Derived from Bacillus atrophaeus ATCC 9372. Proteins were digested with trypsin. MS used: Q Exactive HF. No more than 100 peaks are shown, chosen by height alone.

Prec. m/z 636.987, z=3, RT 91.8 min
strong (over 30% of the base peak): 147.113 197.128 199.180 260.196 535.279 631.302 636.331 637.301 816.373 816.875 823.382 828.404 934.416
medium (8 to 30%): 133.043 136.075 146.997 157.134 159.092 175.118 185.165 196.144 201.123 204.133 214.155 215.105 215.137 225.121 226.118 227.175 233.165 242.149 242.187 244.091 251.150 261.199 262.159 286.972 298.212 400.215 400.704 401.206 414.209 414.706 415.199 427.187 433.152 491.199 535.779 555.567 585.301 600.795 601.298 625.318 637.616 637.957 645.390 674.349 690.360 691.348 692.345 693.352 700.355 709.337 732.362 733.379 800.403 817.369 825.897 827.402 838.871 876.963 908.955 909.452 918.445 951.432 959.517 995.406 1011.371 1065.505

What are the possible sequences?
QLLHTDHIQMMWDLK (confident, 99%)

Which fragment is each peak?
147.113: y1, 260.196: y2, 692.345: y5, 823.382: y6, 951.432: y7, 709.337: y11^2+, 242.149: b2, 242.187: y2-H2O, 934.416: y7-NH3, 825.897: y13-NH3^2+, 225.121: b2-NH3, 690.360: b6-H2O, 691.348: b6-NH3, 828.404: b7-NH3, 414.209: b7-H2O^2+, 535.279: b9-NH3^2+, 600.795: b10-NH3^2+, 816.373: b13-H2O^2+, 214.155: a2, 631.302: precursor-NH3^3+, 199.180: int. LL-CO, 227.175: int. LL, 251.150: int. LH, 415.199: int. WDL, 433.152: int. MWD, 491.199: int. HTDH, 159.092: W immonium, 261.199: y2 isotope, 414.706: b7-H2O^2+ isotope, 535.779: b9-NH3^2+ isotope, 601.298: b10-NH3^2+ isotope, 816.875: b13-H2O^2+ isotope, 817.369: b13-H2O^2+ 2nd isotope

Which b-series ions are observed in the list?
b2.

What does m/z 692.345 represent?
Ion: y5. m/z: 692.345. Corresponds to the last 5 residues (MWDLK), charge 1+.

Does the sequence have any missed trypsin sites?
Count: 0.